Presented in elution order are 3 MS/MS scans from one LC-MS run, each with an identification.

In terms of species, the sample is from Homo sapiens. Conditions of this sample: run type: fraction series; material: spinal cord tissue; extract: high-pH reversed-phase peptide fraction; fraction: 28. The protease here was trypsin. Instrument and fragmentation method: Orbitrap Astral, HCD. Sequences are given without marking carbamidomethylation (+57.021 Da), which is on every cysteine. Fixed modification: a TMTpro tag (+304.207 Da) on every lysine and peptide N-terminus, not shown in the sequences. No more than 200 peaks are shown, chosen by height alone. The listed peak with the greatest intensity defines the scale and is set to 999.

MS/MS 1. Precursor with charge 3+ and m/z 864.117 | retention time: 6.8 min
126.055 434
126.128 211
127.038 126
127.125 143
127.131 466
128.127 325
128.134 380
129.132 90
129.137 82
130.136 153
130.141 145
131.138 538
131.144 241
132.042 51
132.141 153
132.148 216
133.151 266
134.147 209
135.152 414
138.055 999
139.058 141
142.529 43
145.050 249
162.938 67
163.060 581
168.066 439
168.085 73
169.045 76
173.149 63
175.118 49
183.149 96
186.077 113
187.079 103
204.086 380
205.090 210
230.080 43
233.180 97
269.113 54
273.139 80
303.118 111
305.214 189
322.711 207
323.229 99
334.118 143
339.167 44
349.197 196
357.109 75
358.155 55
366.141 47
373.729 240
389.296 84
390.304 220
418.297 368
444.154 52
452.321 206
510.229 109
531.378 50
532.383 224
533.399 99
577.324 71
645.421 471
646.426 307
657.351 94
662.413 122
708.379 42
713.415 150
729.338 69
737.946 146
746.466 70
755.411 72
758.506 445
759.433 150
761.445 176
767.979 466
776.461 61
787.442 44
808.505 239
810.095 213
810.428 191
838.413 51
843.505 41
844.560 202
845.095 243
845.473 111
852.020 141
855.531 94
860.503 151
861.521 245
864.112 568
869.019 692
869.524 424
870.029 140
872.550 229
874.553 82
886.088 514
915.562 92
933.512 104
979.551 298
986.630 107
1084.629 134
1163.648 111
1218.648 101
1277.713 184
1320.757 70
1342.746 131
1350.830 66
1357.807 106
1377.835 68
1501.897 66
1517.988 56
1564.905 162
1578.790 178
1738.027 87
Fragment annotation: 662.41 -> y3 | 776.46 -> y4 | 418.30 -> b1 | 531.38 -> b2 | 645.42 -> b3 | 758.51 -> b4 | 872.55 -> b5 | 759.43 -> y4-NH3 | 855.53 -> b5-NH3 | 390.30 -> a1 | 844.56 -> a5 | 138.06 -> HexNAc fragment oxonium | 168.07 -> HexNAc-2H2O oxonium | 186.08 -> HexNAc-H2O oxonium | 204.09 -> HexNAc oxonium | 366.14 -> HexHexNAc oxonium | 755.41 -> Y4 3+ | 869.02 -> Y1 2+ | 305.21 -> cleaved tag | 126.13 -> tag reporter | 127.13 -> tag reporter | 127.13 -> tag reporter | 128.13 -> tag reporter | 128.13 -> tag reporter | 129.13 -> tag reporter | 129.14 -> tag reporter | 130.14 -> tag reporter | 130.14 -> tag reporter | 131.14 -> tag reporter | 131.14 -> tag reporter | 132.14 -> tag reporter | 132.15 -> tag reporter | 133.15 -> tag reporter | 134.15 -> tag reporter | 135.15 -> tag reporter | 139.06 -> HexNAc fragment oxonium M+1 | 532.38 -> b2 M+1 | 646.43 -> b3 M+1 | 869.52 -> Y1 2+ M+1 | 870.03 -> Y1 2+ M+2
Peptide: LLNINPN(HexNAc2Hex4)K isolated at M+2 (prob. 0.90)

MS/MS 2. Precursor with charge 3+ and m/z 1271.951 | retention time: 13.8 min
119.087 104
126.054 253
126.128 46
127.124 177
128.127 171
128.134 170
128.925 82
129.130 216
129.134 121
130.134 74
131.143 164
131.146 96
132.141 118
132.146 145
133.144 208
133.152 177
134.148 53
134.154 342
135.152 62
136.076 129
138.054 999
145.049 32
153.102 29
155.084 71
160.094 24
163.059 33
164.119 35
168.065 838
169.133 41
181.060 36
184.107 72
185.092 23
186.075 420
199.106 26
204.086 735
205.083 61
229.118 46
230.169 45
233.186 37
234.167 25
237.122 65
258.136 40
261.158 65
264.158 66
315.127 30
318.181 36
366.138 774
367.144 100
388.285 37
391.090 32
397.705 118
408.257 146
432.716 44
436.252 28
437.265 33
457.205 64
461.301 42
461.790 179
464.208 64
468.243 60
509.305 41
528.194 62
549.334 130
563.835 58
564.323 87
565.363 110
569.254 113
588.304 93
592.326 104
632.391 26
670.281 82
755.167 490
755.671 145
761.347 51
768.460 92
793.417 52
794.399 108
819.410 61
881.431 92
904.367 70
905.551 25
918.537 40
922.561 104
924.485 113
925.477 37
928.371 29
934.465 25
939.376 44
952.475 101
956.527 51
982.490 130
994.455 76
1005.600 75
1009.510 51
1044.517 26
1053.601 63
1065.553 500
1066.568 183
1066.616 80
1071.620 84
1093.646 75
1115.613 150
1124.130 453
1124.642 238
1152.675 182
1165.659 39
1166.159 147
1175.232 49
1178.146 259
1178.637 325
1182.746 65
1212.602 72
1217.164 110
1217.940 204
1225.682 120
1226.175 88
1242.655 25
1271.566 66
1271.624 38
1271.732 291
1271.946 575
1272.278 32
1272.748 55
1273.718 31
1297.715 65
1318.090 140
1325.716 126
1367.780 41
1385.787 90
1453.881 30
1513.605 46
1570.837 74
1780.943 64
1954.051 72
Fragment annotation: 565.36 -> y2 | 922.56 -> y5 | 461.79 -> y5 2+ | 1453.88 -> y10 | 436.25 -> b1 | 794.40 -> b4 | 881.43 -> b5 | 952.48 -> b6 | 1065.55 -> b7 | 1325.72 -> b9 | 905.55 -> y5-NH3 | 934.47 -> b6-H2O | 408.26 -> a1 | 509.31 -> a2 | 1297.72 -> a9 | 138.05 -> HexNAc fragment oxonium | 168.07 -> HexNAc-2H2O oxonium | 186.08 -> HexNAc-H2O oxonium | 204.09 -> HexNAc oxonium | 366.14 -> HexHexNAc oxonium | 528.19 -> Hex2HexNAc oxonium | 1124.13 -> Y0 2+ | 1225.68 -> Y1 2+ | 261.16 -> internal IF | 126.13 -> tag reporter | 127.12 -> tag reporter | 128.13 -> tag reporter | 128.13 -> tag reporter | 129.13 -> tag reporter | 129.13 -> tag reporter | 130.13 -> tag reporter | 131.14 -> tag reporter | 131.15 -> tag reporter | 132.14 -> tag reporter | 132.15 -> tag reporter | 133.14 -> tag reporter | 133.15 -> tag reporter | 134.15 -> tag reporter | 134.15 -> tag reporter | 135.15 -> tag reporter | 367.14 -> HexHexNAc oxonium M+1 | 1226.18 -> Y1 2+ M+1
Peptide: MTQESALIFPFLNK with an N-glycan of about 1566 Da, composition not settled, taking the precursor as the M+1 isotope peak (prob. 0.90)

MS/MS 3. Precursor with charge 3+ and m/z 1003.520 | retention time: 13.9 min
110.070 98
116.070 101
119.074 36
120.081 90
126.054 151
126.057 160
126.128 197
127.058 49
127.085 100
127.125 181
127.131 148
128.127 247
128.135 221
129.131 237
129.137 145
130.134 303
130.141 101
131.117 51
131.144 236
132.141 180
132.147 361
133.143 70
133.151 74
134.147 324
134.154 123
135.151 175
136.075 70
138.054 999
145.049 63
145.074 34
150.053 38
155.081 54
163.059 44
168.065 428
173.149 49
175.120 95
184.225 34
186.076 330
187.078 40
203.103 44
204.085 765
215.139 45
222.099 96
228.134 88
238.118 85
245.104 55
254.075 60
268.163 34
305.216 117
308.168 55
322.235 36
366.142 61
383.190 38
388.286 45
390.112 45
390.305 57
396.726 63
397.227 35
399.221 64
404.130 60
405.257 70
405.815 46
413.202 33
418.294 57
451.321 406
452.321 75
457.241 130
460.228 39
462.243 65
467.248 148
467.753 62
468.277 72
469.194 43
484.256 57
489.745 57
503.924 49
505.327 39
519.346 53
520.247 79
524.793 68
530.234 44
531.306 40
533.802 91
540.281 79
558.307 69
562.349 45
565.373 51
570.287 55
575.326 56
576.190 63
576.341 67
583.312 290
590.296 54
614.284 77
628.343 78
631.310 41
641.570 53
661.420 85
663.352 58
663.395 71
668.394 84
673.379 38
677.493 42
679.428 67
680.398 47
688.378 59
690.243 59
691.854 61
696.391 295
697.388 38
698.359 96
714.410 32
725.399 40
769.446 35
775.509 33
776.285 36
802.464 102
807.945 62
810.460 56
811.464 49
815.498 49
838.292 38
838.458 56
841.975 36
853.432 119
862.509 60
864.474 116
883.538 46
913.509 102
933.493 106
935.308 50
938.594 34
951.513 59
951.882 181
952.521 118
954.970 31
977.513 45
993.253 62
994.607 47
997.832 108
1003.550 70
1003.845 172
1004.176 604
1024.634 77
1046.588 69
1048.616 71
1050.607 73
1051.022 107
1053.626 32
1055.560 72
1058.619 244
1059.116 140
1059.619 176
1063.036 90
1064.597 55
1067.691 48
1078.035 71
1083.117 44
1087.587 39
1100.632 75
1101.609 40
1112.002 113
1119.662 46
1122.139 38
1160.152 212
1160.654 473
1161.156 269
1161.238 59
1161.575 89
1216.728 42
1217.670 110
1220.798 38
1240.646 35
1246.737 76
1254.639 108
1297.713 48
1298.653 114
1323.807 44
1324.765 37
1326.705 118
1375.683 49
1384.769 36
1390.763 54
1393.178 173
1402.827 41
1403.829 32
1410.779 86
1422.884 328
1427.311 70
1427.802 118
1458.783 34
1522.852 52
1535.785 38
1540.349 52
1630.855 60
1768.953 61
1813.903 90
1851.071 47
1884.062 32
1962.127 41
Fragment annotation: 451.32 -> y1 | 468.28 -> b1 | 583.31 -> b2 | 696.39 -> b3 | 864.47 -> b5 | 951.51 -> b6 | 1064.60 -> b7 | 661.42 -> y3-NH3 | 1046.59 -> b7-H2O | 668.39 -> a3 | 138.05 -> HexNAc fragment oxonium | 168.07 -> HexNAc-2H2O oxonium | 186.08 -> HexNAc-H2O oxonium | 204.09 -> HexNAc oxonium | 366.14 -> HexHexNAc oxonium | 1058.62 -> Y0 2+ | 1160.15 -> Y1 2+ | 228.13 -> internal IN | 120.08 -> F immonium | 136.08 -> Y immonium | 305.22 -> cleaved tag | 126.13 -> tag reporter | 127.13 -> tag reporter | 127.13 -> tag reporter | 128.13 -> tag reporter | 128.14 -> tag reporter | 129.13 -> tag reporter | 129.14 -> tag reporter | 130.13 -> tag reporter | 130.14 -> tag reporter | 131.14 -> tag reporter | 132.14 -> tag reporter | 132.15 -> tag reporter | 133.14 -> tag reporter | 133.15 -> tag reporter | 134.15 -> tag reporter | 134.15 -> tag reporter | 135.15 -> tag reporter | 187.08 -> HexNAc-H2O oxonium M+1 | 452.32 -> y1 M+1 | 1059.12 -> Y0 2+ M+1 | 1059.62 -> Y0 2+ M+2 | 1160.65 -> Y1 2+ M+1 | 1161.16 -> Y1 2+ M+2
Peptide: YDLPASINFILN(HexNAc2Hex3)K (prob. 0.90)